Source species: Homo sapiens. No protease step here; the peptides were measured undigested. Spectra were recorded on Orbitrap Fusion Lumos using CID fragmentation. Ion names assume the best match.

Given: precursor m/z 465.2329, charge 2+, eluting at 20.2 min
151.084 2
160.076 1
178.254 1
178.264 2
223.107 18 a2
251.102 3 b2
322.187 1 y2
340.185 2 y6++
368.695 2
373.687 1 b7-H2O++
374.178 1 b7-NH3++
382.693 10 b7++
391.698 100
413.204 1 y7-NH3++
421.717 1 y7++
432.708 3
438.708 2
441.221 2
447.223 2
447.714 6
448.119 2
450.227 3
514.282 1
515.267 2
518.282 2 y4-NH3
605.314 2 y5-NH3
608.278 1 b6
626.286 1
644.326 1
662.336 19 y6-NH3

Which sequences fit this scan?
SYGSGRRF (99%)

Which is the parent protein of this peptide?
Heterogeneous nuclear ribonucleoprotein A1 (HNRNPA1, P09651), residues 365 to 372; the same sequence is also encoded elsewhere (other genes: 2).

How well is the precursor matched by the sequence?
The calculated m/z equals 465.2330; accordingly, the error equals -0.3 ppm.

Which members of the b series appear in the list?
b2, b6 and b7.

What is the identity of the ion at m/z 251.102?
m/z 251.102 corresponds to b2, i.e. the first 2 residues (SY), charge 1+.